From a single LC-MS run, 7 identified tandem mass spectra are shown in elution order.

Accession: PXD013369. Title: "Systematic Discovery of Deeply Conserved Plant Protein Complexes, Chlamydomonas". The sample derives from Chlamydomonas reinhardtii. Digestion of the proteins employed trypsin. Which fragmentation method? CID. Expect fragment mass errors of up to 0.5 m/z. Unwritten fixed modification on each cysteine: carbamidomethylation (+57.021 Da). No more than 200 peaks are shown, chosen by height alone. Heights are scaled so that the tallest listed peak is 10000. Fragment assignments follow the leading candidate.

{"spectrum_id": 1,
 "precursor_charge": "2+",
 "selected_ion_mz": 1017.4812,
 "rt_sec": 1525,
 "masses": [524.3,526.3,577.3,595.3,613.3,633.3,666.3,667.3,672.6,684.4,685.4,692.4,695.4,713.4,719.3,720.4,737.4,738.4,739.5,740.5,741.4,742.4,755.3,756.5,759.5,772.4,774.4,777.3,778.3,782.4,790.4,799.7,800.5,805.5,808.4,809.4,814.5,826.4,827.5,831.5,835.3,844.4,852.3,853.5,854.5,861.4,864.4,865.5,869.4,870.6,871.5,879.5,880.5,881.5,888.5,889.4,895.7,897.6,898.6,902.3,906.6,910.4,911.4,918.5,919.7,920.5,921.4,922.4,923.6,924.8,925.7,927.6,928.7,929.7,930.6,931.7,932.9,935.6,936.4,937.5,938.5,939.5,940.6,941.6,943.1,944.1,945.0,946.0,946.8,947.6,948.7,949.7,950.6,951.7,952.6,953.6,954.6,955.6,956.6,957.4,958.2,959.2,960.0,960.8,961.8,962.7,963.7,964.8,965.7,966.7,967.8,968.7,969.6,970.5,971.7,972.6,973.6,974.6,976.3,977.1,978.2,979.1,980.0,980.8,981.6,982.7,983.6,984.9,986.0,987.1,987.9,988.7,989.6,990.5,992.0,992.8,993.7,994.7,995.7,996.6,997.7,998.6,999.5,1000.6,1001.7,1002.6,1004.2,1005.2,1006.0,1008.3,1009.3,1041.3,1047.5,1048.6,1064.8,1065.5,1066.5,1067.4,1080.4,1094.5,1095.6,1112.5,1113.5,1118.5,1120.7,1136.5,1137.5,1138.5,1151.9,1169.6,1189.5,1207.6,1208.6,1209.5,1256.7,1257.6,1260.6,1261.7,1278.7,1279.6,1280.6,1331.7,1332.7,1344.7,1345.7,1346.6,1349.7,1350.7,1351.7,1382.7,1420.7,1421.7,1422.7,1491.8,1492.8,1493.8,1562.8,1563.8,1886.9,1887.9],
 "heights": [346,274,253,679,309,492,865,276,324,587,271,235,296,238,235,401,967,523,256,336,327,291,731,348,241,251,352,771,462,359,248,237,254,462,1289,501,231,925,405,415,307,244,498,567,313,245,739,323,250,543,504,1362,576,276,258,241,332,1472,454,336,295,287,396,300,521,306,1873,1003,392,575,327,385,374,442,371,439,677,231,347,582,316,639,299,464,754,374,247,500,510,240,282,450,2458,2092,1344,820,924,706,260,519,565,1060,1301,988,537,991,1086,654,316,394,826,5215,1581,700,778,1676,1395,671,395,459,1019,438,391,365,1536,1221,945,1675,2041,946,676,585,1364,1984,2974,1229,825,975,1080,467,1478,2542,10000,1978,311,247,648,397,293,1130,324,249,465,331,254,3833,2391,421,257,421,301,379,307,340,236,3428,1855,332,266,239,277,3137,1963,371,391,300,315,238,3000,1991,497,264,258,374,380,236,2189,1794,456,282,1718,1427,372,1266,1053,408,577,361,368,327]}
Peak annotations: 633.3 y7, 720.4 y8, 777.3 y9, 864.4 y10, 921.4 y11, 1065.5 y13, 1136.5 y14, 1207.6 y15, 1278.7 y16, 1349.7 y17, 1420.7 y18, 1491.8 y19, 1562.8 y20, 613.3 b8, 684.4 b9, 755.3 b10, 826.4 b11, 897.6 b12, 968.7 b13, 1112.5 b15, 1169.6 b16, 1256.7 b17, 1886.9 b25, 990.5 y12-H2O, 1047.5 y13-H2O, 1260.6 y16-H2O, 1331.7 y17-H2O, 524.3 b7-H2O, 595.3 b8-H2O, 666.3 b9-H2O, 737.4 b10-H2O, 808.4 b11-H2O, 879.5 b12-H2O, 1094.5 b15-H2O, 1382.7 b19-H2O, 869.4 a12, 1008.3 parent-H2O^2, 667.3 b9-H2O iso1, 685.4 b9 iso1, 738.4 b10-H2O iso1, 756.5 b10 iso1, 778.3 y9 iso1, 809.4 b11-H2O iso1, 827.5 b11 iso1, 865.5 y10 iso1, 880.5 b12-H2O iso1, 898.6 b12 iso1, 922.4 y11 iso1, 969.6 b13 iso1, 1066.5 y13 iso1, 1095.6 b15-H2O iso1, 1113.5 b15 iso1, 1137.5 y14 iso1, 1208.6 y15 iso1, 1257.6 b17 iso1, 1261.7 y16-H2O iso1, 1279.6 y16 iso1, 1350.7 y17 iso1, 1421.7 y18 iso1, 1492.8 y19 iso1, 1563.8 y20 iso1, 1887.9 b25 iso1
Peptide call: SPAGGTAAAAAAAGSGSGSGGGSLDK via the M+1 peak - confident
Backbone bonds with an ion: 14 of 25
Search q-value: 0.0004
From protein: Uncharacterized protein (CHLRE_13g573450v5, A0A2K3CZU5)
Position in protein: 1594-1619
Stretches of unproven order: S1-T6, G14-S15, G20-D25

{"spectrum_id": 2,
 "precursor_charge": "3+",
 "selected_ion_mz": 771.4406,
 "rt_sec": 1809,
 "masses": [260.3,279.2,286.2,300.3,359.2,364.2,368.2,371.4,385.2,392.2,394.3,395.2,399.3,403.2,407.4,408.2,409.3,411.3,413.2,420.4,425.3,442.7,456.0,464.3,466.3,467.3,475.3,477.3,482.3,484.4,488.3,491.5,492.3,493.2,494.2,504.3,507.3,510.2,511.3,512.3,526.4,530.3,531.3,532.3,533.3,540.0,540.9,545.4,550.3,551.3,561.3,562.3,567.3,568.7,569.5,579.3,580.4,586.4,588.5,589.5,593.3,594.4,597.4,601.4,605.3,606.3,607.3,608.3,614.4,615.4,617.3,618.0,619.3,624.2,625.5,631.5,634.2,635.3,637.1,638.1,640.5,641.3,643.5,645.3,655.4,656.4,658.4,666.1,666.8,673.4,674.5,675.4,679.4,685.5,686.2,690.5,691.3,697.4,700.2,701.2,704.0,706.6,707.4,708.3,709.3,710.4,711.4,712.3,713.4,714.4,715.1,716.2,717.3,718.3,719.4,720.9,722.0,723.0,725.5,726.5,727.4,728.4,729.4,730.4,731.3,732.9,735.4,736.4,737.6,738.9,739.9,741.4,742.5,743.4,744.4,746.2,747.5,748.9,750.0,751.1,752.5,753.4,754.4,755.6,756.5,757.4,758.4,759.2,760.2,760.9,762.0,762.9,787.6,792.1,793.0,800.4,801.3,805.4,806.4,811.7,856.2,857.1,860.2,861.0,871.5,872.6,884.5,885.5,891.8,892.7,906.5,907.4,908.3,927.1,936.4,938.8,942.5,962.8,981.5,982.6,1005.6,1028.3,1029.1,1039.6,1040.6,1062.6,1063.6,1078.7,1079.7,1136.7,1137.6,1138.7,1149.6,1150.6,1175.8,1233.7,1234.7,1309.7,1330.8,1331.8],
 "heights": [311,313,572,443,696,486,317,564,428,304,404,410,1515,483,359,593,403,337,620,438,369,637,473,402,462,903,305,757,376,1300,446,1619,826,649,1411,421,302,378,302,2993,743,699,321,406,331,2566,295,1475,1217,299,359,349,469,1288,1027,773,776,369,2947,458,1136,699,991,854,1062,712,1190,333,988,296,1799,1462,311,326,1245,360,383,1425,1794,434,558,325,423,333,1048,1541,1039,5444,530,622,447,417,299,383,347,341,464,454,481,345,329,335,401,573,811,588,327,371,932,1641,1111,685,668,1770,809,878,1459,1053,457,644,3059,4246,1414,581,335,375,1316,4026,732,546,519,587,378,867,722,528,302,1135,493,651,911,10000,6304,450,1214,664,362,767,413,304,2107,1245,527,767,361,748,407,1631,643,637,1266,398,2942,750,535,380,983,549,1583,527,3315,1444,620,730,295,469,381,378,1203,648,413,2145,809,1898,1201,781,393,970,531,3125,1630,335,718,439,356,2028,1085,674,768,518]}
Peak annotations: 530.3 y6, 601.4 y7, 800.4 y9, 871.5 y10, 942.5 y11, 1039.6 y12, 1136.7 y13, 568.7 y13^2, 1233.7 y14, 617.3 y14^2, 1330.8 y15, 666.1 y15^2, 714.4 y16^2, 860.2 y19^2, 1028.3 y23^2, 728.4 y24^3, 425.3 b4, 593.3 b6, 690.5 b7, 787.6 b8, 884.5 b9, 981.5 b10, 491.5 b10^2, 1078.7 b11, 540.0 b11^2, 1175.8 b12, 588.5 b12^2, 637.1 b13^2, 720.9 b15^2, 756.5 b16^2, 856.2 b18^2, 891.8 b19^2, 512.3 y6-H2O, 531.3 y6 iso1, 801.3 y9 iso1, 872.6 y10 iso1, 885.5 b9 iso1, 982.6 b10 iso1, 1040.6 y12 iso1, 1079.7 b11 iso1, 1137.6 y13 iso1, 1234.7 y14 iso1, 1331.8 y15 iso1
Peptide call: KKPAPAPPPPPPPPAAAQAAAAAAR via the M+1 peak - confident
Backbone bonds with an ion: 16 of 24
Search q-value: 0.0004
From protein: Uncharacterized protein (CHLRE_02g105450v5, A0A2K3E2J7)
Position in protein: 313-337
Stretches of unproven order: P3-A4, P5-A6, A17-Q18, A20-R25

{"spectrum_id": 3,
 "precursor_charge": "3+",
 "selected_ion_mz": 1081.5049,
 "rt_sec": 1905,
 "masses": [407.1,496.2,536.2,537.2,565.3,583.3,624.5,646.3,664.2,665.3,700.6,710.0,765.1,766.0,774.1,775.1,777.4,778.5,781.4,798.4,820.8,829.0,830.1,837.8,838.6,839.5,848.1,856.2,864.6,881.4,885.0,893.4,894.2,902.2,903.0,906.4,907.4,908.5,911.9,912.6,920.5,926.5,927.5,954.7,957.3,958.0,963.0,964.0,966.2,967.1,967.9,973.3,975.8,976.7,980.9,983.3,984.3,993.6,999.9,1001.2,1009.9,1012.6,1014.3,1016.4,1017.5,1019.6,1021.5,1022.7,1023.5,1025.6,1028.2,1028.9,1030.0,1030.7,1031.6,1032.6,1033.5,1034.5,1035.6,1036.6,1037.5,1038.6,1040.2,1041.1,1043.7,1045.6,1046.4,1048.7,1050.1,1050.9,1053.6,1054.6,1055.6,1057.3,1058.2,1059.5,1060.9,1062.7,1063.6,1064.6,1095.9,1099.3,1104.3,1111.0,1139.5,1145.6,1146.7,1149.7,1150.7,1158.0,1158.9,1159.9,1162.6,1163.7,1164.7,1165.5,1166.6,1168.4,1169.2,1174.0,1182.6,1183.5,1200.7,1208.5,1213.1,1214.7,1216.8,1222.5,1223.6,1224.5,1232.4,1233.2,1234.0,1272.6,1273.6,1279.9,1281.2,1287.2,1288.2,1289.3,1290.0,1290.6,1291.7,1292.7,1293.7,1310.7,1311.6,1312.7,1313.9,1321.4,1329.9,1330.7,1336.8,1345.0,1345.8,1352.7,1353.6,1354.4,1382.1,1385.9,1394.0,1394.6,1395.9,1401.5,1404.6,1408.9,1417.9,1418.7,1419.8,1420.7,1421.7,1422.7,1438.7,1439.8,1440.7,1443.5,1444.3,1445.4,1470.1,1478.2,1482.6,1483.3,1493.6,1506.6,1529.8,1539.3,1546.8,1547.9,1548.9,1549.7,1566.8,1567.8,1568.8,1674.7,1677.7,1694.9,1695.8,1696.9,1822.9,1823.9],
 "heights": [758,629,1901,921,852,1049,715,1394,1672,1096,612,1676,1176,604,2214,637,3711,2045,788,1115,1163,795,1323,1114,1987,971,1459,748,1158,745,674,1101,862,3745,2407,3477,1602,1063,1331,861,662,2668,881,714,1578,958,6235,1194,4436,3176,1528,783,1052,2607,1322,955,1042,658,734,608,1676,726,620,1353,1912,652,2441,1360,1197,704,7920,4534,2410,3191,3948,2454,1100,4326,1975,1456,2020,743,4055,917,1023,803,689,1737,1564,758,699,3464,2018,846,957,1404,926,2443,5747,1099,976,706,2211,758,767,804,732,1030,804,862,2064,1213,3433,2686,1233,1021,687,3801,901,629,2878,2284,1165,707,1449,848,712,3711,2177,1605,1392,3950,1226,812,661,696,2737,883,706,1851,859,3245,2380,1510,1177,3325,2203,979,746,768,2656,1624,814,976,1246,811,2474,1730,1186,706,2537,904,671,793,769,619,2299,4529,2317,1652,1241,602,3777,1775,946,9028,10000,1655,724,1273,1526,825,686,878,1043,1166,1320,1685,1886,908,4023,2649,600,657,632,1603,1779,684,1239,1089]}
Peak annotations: 407.1 y3, 536.2 y4, 777.4 y6, 906.4 y7, 1034.5 y8, 1162.6 y9, 1290.6 y10, 1418.7 y11, 1546.8 y12, 1674.7 y13, 902.2 y14^2, 966.2 y15^2, 1158.0 y18^2, 1222.5 y19^2, 1329.9 y21^2, 583.3 b6, 798.4 b8, 926.5 b9, 1054.6 b10, 1182.6 b11, 1310.7 b12, 1438.7 b13, 1566.8 b14, 1694.9 b15, 848.1 b15^2, 1822.9 b16, 1040.2 b18^2, 1104.3 b19^2, 1168.4 b20^2, 1289.3 b22^2, 1417.9 b24^2, 1547.9 b26^2, 1017.5 y8-NH3, 1145.6 y9-NH3, 1272.6 y10-H2O, 1529.8 y12-NH3, 829.0 y13-H2O^2, 781.4 b8-NH3, 1037.5 b10-NH3, 1408.9 b24-H2O^2, 778.5 y6 iso1, 907.4 y7 iso1, 927.5 b9 iso1, 1035.6 y8 iso1, 1038.6 b10-NH3 iso1, 1055.6 b10 iso1, 1146.7 y9-NH3 iso1, 1163.7 y9 iso1, 1183.5 b11 iso1, 1291.7 y10 iso1, 1311.6 b12 iso1, 1419.8 y11 iso1, 1439.8 b13 iso1, 1567.8 b14 iso1, 1695.8 b15 iso1, 1823.9 b16 iso1
Peptide call: TQGPAQSQQQQQQQQQQQQQELQEEMK via the M+2 peak - probable
Backbone bonds with an ion: 19 of 26
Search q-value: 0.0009
From protein: DNA ligase (NAD(+)) (CHLRE_06g294200v5, A0A2K3DQM5)
Position in protein: 166-192
Stretches of unproven order: T1-Q6, S7-Q8, E25-M26

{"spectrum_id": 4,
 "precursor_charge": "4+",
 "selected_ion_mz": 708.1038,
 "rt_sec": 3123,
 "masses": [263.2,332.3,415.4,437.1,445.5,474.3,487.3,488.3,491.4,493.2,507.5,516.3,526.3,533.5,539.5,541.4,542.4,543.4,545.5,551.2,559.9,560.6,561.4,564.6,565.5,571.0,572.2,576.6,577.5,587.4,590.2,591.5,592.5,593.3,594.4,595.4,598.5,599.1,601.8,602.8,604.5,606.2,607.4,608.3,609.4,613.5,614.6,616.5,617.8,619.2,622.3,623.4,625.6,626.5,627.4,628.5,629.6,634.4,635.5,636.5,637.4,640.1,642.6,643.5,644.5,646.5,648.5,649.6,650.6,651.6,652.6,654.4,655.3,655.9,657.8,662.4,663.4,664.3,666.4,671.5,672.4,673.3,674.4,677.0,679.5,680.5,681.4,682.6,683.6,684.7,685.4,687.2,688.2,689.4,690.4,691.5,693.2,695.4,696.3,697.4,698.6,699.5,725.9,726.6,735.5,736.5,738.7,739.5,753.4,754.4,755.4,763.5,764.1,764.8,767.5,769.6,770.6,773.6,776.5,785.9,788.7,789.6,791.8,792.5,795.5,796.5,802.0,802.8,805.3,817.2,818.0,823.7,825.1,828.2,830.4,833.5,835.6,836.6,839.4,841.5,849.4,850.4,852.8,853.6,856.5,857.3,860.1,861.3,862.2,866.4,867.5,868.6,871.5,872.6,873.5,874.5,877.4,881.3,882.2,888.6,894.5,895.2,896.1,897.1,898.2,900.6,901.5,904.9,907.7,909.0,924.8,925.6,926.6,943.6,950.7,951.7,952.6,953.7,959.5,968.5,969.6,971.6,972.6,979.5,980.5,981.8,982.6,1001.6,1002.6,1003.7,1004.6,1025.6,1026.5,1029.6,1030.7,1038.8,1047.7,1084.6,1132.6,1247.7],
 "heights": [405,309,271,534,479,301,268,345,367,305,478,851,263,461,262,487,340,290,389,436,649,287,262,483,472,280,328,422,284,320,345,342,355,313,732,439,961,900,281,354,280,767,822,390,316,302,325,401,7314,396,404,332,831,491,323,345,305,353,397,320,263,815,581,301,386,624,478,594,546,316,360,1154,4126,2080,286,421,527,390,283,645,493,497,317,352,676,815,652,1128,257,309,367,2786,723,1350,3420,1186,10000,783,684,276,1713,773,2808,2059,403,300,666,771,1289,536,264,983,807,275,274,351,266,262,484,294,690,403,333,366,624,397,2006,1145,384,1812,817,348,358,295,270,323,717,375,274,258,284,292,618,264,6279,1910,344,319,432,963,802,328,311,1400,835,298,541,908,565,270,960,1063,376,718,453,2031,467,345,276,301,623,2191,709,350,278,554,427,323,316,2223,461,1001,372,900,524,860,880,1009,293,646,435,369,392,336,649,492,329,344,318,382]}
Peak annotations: 776.5 y7, 1026.5 y9, 817.2 y17^2, 598.5 y18^3, 925.6 y19^2, 617.8 y19^3, 981.8 y20^2, 655.3 y20^3, 693.2 y21^3, 725.9 y22^3, 763.5 y23^3, 802.0 y24^3, 856.5 y25^3, 263.2 b2, 654.4 b5, 753.4 b6, 979.5 b8, 866.4 b7 or b17^2, 754.4 b6 iso1, 980.5 b8 iso1
Peptide call: FDYDLVIIGCGVGGHGAALHAVECGLK via the M+1 peak - confident
Backbone bonds with an ion: 11 of 26
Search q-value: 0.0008
From protein: Dihydrolipoyl dehydrogenase (CHLRE_01g016514v5, A0A2K3E5S1)
Position in protein: 83-109
Stretches of unproven order: F1-D2, G11-A18, L19-H20, A21-K27

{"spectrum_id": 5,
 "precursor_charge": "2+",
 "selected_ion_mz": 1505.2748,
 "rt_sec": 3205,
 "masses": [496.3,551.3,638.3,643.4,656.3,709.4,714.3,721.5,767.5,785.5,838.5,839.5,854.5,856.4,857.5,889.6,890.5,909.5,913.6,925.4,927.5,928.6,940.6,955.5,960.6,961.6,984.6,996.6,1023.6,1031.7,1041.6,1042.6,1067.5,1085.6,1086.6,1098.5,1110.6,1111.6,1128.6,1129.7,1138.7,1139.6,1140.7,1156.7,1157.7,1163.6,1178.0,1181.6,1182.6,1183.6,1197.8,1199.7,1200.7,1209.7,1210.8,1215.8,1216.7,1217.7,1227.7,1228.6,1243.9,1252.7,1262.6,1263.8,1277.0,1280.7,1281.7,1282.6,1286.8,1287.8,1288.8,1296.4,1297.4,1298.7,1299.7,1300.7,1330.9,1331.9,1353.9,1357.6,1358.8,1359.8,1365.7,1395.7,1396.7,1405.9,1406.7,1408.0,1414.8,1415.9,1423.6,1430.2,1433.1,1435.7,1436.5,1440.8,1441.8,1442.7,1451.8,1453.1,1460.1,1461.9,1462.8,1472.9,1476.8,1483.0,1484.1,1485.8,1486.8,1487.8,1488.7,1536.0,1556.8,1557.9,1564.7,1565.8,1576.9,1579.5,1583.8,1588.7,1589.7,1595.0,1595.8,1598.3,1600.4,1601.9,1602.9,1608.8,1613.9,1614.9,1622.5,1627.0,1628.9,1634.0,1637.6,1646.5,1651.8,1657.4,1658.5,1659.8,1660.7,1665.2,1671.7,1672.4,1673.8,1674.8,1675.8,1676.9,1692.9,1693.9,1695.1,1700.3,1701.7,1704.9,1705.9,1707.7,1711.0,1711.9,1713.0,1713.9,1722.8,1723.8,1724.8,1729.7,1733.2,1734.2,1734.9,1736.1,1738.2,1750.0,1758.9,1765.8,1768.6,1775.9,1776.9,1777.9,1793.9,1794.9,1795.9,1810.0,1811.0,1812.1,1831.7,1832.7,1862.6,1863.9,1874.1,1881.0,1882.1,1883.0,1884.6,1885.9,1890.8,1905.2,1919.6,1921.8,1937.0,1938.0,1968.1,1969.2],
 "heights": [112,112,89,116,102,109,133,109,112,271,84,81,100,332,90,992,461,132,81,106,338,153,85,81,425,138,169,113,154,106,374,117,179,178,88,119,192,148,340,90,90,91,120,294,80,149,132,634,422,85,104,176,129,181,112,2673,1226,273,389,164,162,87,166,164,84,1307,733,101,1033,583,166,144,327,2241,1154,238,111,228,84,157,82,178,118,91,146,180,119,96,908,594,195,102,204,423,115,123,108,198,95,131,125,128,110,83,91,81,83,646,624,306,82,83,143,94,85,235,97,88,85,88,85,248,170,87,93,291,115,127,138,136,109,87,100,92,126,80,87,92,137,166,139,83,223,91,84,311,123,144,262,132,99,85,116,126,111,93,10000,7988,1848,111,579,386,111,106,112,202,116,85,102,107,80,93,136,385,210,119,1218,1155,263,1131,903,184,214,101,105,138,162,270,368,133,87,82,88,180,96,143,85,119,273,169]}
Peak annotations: 889.6 y9, 960.6 y10, 1215.8 y13, 1286.8 y14, 1414.8 y16, 1485.8 y17, 1711.0 y20, 1810.0 y21, 1881.0 y22, 1968.1 y23, 785.5 b10, 856.4 b11, 927.5 b12, 1041.6 b14, 1128.6 b15, 1298.7 b17, 1595.0 b21, 1722.8 b23, 1793.9 b24, 1692.9 y20-H2O, 1181.6 b16-H2O, 1280.7 b17-H2O, 1435.7 b19-NH3, 1775.9 b24-H2O, 857.5 b11 iso1, 890.5 y9 iso1, 928.6 b12 iso1, 961.6 y10 iso1, 1042.6 b14 iso1, 1129.7 b15 iso1, 1216.7 y13 iso1, 1281.7 b17-H2O iso1, 1287.8 y14 iso1, 1299.7 b17 iso1, 1415.9 y16 iso1, 1486.8 y17 iso1, 1595.8 b21 iso1, 1693.9 y20-H2O iso1, 1711.9 y20 iso1, 1723.8 b23 iso1, 1776.9 b24-H2O iso1, 1794.9 b24 iso1, 1811.0 y21 iso1, 1882.1 y22 iso1, 1969.2 y23 iso1
Peptide call: AESAAAAAAAAAGGSAVPGAAGAAPSAAPAGLSGLFK via the M+1 peak - confident
Backbone bonds with an ion: 13 of 36
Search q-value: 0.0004
From protein: Uncharacterized protein (CHLRE_03g191150v5, A8IRX8)
Position in protein: 134-170
Stretches of unproven order: A1-A10, P18-A20, G22-A23, P25-A27, P29-K37

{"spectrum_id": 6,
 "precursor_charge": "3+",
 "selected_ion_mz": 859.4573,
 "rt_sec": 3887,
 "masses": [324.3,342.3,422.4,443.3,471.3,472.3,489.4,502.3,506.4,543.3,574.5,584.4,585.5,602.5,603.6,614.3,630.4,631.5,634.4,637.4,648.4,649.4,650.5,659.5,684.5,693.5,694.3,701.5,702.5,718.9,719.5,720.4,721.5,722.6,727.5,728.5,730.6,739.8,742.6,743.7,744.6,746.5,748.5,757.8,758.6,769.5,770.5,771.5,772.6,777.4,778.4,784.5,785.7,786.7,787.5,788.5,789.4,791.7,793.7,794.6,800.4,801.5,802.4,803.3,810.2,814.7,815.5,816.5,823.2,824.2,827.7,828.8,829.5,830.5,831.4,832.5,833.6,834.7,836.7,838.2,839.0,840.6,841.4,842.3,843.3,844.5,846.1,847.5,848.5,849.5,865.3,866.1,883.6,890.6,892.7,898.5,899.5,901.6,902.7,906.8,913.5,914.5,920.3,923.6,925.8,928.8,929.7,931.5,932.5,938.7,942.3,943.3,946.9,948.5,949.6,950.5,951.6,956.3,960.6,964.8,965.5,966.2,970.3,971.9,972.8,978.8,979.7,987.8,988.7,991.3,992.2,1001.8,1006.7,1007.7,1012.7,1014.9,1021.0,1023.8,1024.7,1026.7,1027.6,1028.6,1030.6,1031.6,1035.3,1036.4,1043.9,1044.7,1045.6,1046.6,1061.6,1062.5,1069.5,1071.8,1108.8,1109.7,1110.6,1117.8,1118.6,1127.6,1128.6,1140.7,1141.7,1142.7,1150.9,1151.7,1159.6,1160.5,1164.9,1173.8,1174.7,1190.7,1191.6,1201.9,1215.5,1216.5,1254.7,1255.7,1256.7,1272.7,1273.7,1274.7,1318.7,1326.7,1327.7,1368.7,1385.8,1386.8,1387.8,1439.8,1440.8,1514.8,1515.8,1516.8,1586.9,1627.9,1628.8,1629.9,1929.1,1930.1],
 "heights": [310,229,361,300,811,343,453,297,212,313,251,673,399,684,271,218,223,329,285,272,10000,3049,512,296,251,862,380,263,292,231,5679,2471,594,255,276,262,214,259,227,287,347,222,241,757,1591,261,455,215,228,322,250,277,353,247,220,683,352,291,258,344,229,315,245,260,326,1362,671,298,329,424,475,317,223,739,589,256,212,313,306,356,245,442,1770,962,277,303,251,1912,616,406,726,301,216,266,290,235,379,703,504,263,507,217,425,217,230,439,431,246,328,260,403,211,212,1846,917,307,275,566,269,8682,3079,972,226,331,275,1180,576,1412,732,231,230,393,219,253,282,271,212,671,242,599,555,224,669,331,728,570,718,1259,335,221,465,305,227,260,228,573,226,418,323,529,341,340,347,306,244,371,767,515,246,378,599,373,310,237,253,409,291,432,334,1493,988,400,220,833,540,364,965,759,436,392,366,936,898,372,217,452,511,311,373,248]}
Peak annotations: 648.4 y5, 719.5 y6, 847.5 y7, 948.5 y8, 1061.6 y9, 1190.7 y10, 987.8 y17^2, 342.3 b3, 602.5 b5, 659.5 b6, 788.5 b7, 901.6 b8, 1030.6 b9, 1159.6 b10, 1272.7 b11, 1385.8 b12, 693.5 b12^2, 1514.8 b13, 1627.9 b14, 814.7 b14^2, 964.8 b17^2, 630.4 y5-H2O, 978.8 y17-H2O^2, 471.3 b4-H2O, 584.4 b5-H2O, 472.3 b4-H2O iso1, 603.6 b5 iso1, 649.4 y5 iso1, 720.4 y6 iso1, 789.4 b7 iso1, 848.5 y7 iso1, 902.7 b8 iso1, 949.6 y8 iso1, 1031.6 b9 iso1, 1062.5 y9 iso1, 1160.5 b10 iso1, 1191.6 y10 iso1, 1273.7 b11 iso1, 1386.8 b12 iso1, 1515.8 b13 iso1, 1628.8 b14 iso1
Peptide call: EVLFLGELEEILELTQAPEFQK via the M+1 peak - confident
Backbone bonds with an ion: 14 of 21
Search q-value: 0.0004
From protein: Serine/threonine protein phosphatase 2A regulatory subunit (CHLRE_13g567800v5, A8HS05)
Position in protein: 345-366
Stretches of unproven order: E1-L3, F4-L5, P18-K22

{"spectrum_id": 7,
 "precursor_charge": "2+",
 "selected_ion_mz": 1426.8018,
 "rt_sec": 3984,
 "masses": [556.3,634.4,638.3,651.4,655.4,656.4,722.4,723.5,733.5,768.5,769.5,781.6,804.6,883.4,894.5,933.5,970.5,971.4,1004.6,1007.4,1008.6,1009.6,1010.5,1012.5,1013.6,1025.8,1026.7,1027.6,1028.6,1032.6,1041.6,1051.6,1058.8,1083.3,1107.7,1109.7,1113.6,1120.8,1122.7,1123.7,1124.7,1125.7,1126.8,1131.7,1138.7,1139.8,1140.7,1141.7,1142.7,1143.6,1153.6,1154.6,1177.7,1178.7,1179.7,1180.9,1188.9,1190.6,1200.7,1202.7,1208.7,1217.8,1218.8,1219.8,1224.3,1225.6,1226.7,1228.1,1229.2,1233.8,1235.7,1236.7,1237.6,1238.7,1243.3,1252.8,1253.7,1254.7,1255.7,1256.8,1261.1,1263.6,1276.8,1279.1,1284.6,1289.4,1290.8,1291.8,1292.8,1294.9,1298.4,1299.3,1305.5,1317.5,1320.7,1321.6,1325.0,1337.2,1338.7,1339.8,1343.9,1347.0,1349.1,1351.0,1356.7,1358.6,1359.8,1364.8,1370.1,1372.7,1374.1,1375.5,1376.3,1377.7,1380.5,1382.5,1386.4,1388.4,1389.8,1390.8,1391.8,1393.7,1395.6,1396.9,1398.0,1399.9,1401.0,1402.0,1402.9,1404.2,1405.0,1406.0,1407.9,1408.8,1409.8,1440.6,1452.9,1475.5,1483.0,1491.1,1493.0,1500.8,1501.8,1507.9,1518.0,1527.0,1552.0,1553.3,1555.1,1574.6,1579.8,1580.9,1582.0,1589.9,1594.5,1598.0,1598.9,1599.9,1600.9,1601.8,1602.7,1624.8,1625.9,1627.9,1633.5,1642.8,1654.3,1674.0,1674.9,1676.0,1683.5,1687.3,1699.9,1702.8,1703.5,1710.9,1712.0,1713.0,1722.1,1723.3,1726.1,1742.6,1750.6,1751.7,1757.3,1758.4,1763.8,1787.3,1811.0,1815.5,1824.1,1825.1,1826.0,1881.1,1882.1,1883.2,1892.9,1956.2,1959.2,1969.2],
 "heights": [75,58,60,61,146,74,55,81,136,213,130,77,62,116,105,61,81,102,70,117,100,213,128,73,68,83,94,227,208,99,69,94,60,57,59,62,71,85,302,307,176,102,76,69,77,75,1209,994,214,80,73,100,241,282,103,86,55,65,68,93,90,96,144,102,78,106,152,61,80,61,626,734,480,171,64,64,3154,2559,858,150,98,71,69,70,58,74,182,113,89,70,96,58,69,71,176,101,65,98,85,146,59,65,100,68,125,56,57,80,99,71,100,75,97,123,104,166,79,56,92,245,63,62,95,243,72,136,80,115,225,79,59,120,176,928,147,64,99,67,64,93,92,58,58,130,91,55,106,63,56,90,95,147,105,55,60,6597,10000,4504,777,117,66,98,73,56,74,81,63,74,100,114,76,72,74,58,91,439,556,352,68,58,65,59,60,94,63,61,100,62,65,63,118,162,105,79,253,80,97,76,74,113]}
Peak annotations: 1177.7 y11, 1598.0 y15, 1710.9 y16, 768.5 b7, 1027.6 b10, 1140.7 b11, 1253.7 b12, 1009.6 b10-H2O, 1122.7 b11-H2O, 1123.7 b11-NH3, 1235.7 b12-H2O, 1236.7 b12-NH3, 769.5 b7 iso1, 1124.7 b11-NH3 iso1, 1141.7 b11 iso1, 1237.6 b12-NH3 iso1, 1254.7 b12 iso1, 1712.0 y16 iso1
Peptide call: DQIQAVIDSGLIPPLIGLLATAEFDIK via the M+2 peak - probable
Backbone bonds with an ion: 5 of 26
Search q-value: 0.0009
From protein: Importin subunit alpha (CHLRE_04g215850v5, A8J9Q1)
Position in protein: 361-387
Stretches of unproven order: D1-I7, D8-G10, P13-I16, G17-K27